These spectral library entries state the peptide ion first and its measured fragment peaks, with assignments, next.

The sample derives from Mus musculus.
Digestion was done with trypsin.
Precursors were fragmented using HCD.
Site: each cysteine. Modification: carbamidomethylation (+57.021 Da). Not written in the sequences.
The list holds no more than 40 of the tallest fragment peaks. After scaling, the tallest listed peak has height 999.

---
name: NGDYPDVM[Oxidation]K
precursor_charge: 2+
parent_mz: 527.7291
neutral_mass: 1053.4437
mz: [84.045, 84.081, 86.097, 87.056, 88.040, 101.071, 110.071, 120.081, 129.102, 130.086, 136.076, 143.081, 145.097, 147.113, 153.066, 171.076, 172.071, 173.092, 175.119, 217.006, 258.145, 270.072, 285.119, 287.098, 288.202, 294.148, 376.270, 376.720, 385.237, 393.217, 442.258, 444.304, 477.774, 518.291, 541.307, 556.319, 588.245, 605.286, 752.437, 769.468]
intensity: [234, 456, 533, 393, 305, 251, 759, 241, 756, 323, 999, 362, 317, 493, 206, 357, 441, 187, 803, 303, 138, 130, 212, 298, 215, 217, 211, 206, 630, 141, 189, 156, 138, 383, 233, 139, 172, 719, 171, 134]
annotation: [null, "imm. K-NH3", null, "a(1)", "imm. D", null, null, null, "y(1)-H2O", "y(1)-NH3", "imm. Y", null, null, "y(1)", null, null, "b(2)", null, null, null, null, "b(3)-NH3", null, "b(3)", null, "y(2)", null, null, null, "y(3)", null, null, null, null, null, null, null, null, null, null]
Certainty: 0.99

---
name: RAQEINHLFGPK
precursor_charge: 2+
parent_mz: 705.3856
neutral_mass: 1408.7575
mz: [110.071, 129.102, 130.086, 136.075, 147.113, 175.118, 216.179, 226.155, 244.165, 301.186, 360.226, 411.221, 425.219, 448.255, 467.767, 481.762, 485.244, 541.297, 555.295, 561.339, 575.288, 583.804, 598.321, 606.268, 641.328, 677.344, 687.338, 688.313, 695.836, 696.385, 696.874, 712.373, 821.425, 849.431, 934.523, 962.517, 1081.596, 1082.584, 1109.583, 1166.609]
intensity: [340, 421, 83, 124, 267, 228, 153, 221, 531, 999, 86, 180, 791, 761, 83, 334, 130, 83, 117, 191, 96, 210, 124, 168, 103, 323, 212, 113, 88, 228, 909, 213, 121, 354, 280, 470, 168, 82, 395, 253]
annotation: ["imm. H", "y(1)-H2O", "y(1)-NH3", null, "y(1)", null, null, "y(2)-H2O", "y(2)", "y(3)", null, null, "b(7)++", "y(4)", null, "b(8)++", "b(4)", null, "b(9)++", "y(5)", "b(10)-NH3++", "b(10)++", null, null, null, null, null, null, null, "precursor-H2O++", "precursor-NH3++", "b(6)", null, "b(7)", "a(8)", "b(8)", "a(9)", null, "b(9)", "b(10)"]
Certainty: 0.99

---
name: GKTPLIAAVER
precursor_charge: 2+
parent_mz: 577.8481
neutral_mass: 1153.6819
mz: [84.045, 84.081, 86.097, 101.071, 102.055, 105.066, 110.071, 120.081, 129.102, 130.086, 133.043, 136.075, 143.118, 147.112, 167.081, 171.112, 173.128, 175.119, 181.060, 186.123, 195.075, 201.123, 211.143, 216.097, 225.136, 244.165, 249.121, 260.195, 270.178, 287.171, 345.139, 355.069, 476.281, 545.304, 658.389, 701.347, 710.369, 772.370, 868.527, 969.577]
intensity: [170, 398, 620, 138, 178, 240, 457, 547, 999, 220, 130, 411, 213, 419, 130, 303, 134, 527, 136, 671, 123, 222, 140, 368, 182, 290, 117, 137, 165, 250, 143, 369, 123, 245, 188, 119, 128, 160, 636, 119]
annotation: ["imm. E-H2O", "imm. K-NH3", "imm. L/I", null, "imm. E", null, null, null, null, null, null, null, null, null, null, null, null, "y(1)", null, "b(2)", null, null, null, null, null, null, null, null, null, "b(3)", null, null, "y(9)-H2O++", "y(5)", "y(6)", null, null, null, "y(8)", "y(9)"]
Certainty: 0.99

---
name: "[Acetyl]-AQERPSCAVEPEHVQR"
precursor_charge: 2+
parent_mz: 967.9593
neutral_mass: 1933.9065
mz: [175.119, 216.550, 303.178, 414.428, 416.263, 462.227, 527.255, 539.305, 644.372, 705.359, 765.401, 767.339, 782.881, 816.880, 839.454, 840.450, 883.388, 904.453, 915.415, 922.469, 935.938, 937.946, 940.415, 946.434, 946.958, 950.448, 958.957, 959.449, 960.438, 1002.413, 1027.447, 1041.475, 1080.510, 1098.461, 1142.531, 1170.515, 1396.625, 1408.667, 1527.615, 1760.799]
intensity: [343, 393, 82, 69, 216, 72, 349, 444, 999, 80, 714, 74, 291, 107, 89, 97, 101, 70, 91, 86, 72, 144, 95, 82, 73, 226, 240, 801, 268, 70, 167, 106, 76, 70, 68, 566, 290, 376, 84, 153]
annotation: ["y(1)", null, "y(2)", null, null, null, "b(4)", "y(4)", null, null, "y(6)", "b(13)++", "y(13)++", "b(14)++", null, null, null, null, null, null, null, null, null, null, null, null, "precursor-H2O++", "precursor-NH3++", null, null, null, "b(9)", null, null, "a(10)", "b(10)", "b(12)", "y(12)", null, "b(15)"]
Certainty: 0.99